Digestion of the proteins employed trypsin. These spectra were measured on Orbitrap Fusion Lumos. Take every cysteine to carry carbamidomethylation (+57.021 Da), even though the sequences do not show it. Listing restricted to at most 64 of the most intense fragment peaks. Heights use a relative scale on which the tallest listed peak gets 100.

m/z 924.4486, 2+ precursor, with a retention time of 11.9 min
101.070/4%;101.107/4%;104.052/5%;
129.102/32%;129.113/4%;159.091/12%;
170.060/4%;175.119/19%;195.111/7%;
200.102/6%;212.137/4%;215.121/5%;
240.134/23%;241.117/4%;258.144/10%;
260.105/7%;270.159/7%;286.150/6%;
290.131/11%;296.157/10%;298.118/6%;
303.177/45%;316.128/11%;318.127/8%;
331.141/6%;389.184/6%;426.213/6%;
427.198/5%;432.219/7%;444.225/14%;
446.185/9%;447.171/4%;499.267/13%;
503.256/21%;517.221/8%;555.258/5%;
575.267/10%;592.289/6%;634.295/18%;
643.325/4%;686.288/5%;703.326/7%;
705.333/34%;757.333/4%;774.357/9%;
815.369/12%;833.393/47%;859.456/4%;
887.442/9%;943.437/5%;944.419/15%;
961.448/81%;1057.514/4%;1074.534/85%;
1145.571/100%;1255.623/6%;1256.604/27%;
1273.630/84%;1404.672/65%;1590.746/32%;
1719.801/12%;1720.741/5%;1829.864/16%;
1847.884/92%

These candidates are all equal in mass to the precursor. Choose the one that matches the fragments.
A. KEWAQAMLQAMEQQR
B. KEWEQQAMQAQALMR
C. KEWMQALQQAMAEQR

Option C. How many b and y ions does each candidate match? 8 for A, 6 for B and 20 for C.

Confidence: near certain
Fragment ions: imm. Q at 101.070, a1 at 101.107, imm. M at 104.052, imm. R at 129.113, imm. W at 159.091, y1 at 175.119, internal QA at 200.102, b2-H2O at 240.134, b2-NH3 at 241.117, b2 at 258.144, internal MQ at 260.105, y2-NH3 at 286.150, internal WM-CO at 290.131, internal EW-H2O at 298.118, y2 at 303.177, internal EW at 316.128, internal WM at 318.127, internal MQA at 331.141, b3-H2O at 426.213, b3-NH3 at 427.198, y3 at 432.219, b3 at 444.225, internal WMQ at 446.185, internal EWM at 447.171, y4 at 503.256, internal WMQA at 517.221, b4 at 575.267, y5 at 634.295, b5 at 703.326, y6 at 705.333, b6-NH3 at 757.333, b6 at 774.357, y7 at 833.393, b7 at 887.442, y8-H2O at 943.437, y8-NH3 at 944.419, y8 at 961.448, y9-NH3 at 1057.514, y9 at 1074.534, y10 at 1145.571, y11-H2O at 1255.623, y11-NH3 at 1256.604, y11 at 1273.630, y12 at 1404.672, y13 at 1590.746, y14 at 1719.801, precursor at 1847.884